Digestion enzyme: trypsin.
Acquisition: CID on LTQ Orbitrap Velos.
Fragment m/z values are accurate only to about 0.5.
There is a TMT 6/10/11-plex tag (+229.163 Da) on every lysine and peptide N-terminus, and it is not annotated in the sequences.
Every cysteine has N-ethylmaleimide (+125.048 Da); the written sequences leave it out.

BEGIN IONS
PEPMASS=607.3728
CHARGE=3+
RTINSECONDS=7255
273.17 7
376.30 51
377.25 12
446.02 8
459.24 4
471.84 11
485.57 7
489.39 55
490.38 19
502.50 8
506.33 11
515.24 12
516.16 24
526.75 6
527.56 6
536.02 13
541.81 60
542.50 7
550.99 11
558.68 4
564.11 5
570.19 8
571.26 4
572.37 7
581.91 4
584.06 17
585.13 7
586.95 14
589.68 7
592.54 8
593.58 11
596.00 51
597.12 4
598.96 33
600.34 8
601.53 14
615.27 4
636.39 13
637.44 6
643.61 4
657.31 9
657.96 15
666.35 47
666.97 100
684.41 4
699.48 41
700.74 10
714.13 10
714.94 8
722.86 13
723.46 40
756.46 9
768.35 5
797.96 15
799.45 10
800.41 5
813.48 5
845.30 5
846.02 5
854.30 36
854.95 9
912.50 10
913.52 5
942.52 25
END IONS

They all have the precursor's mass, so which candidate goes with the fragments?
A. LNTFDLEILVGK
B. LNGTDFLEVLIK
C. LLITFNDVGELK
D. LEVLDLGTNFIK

Choice D (LEVLDLGTNFIK).

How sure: confident
Matched peaks:
489.39 y2
376.30 y1
666.35 b10²⁺
490.38 y2 13C
584.06 b9-H2O²⁺
601.53 parent-H2O³⁺
536.02 b8²⁺
722.86 b11²⁺
636.39 y3
377.25 y1 13C
912.50 b6
714.13 b11-H2O²⁺
799.45 b5
637.44 y3 13C
800.41 b5 13C
913.52 b6 13C
684.41 b4